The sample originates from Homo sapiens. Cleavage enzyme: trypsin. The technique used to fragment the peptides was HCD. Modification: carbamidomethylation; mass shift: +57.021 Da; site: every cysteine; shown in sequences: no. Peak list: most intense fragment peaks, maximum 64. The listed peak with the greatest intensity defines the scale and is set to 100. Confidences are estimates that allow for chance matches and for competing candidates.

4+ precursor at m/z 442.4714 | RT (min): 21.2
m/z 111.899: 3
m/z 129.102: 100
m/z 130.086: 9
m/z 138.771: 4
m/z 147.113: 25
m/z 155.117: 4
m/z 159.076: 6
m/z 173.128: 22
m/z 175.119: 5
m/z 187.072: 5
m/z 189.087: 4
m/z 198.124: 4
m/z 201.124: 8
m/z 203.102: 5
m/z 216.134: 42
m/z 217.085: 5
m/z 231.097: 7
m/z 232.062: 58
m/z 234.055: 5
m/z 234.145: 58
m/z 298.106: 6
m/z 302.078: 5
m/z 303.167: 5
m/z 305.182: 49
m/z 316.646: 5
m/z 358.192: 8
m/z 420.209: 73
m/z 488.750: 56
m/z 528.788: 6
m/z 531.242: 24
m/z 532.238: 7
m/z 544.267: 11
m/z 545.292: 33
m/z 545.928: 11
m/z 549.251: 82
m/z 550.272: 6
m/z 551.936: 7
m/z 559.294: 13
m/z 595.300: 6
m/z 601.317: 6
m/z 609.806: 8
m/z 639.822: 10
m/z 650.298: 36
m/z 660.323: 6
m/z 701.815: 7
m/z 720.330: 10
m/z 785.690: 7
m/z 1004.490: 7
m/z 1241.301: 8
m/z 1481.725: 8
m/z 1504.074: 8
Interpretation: LSKSEDKESLTEDASK - 0.99
Modifications: none | Formula: C72H123N19O32 | Error: -0.9 ppm | Share of listed intensity explained: 69% | Precursor neutral mass: 1765.856 Da
Labelled peaks:
y_1-18: 129.102
y_1-17: 130.086
y_1: 147.113
int(AS): 159.076
a_2: 173.128
int(DA): 187.072
b_2: 201.124
int(TE-28): 203.102
y_2-18: 216.134
int(TE): 231.097
y_2: 234.145
int(SKS): 303.167
y_3: 305.182
y_6-18^2: 316.646
y_4: 420.209
y_5-18: 531.242
b_5: 545.292
y_5: 549.251
y_15^3: 551.936
b_10^2: 559.294
y_6: 650.298
b_6: 660.323
b_9: 1004.490